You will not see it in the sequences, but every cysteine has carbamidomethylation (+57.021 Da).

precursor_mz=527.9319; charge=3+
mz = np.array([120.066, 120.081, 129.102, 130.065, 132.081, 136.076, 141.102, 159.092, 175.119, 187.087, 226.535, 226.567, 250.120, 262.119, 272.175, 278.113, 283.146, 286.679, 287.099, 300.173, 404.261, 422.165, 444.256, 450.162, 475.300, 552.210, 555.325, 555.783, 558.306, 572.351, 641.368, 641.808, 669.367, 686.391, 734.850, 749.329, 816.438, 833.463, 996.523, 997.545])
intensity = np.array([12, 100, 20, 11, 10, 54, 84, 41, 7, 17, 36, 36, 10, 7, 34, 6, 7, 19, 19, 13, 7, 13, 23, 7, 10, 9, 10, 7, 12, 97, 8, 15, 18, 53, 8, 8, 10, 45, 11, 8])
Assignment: LWGDNYFNPATRK 0.99
Mods: none
Calculated monoisotopic mass: 1580.7736 Da
Share of listed intensity explained: 68%
Source protein: Elongation factor 2 (FOMPIDRAFT_1023239, S8E972)
Residues: 244-256
Order not shown by the fragments: G3-D4, T11-K13
Fragment ions:
F immonium 120.081
y1-H2O 129.102
Y immonium 136.076
W immonium 159.092
internal NY-CO 250.120
internal FN 262.119
a2 272.175
internal NY 278.113
y5++ 286.679
internal GDN 287.099
b2 300.173
y3 404.261
internal GDNY 450.162
y4 475.300
y5-NH3 555.325
y9++ 555.783
y5 572.351
y11++ 641.808
y6-NH3 669.367
y6 686.391
y12++ 734.850
b6 749.329
y7-NH3 816.438
y7 833.463
y8 996.523

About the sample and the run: Sample origin: Fomitopsis pinicola. Protease used: trypsin. Source instrument: Orbitrap Exploris 480.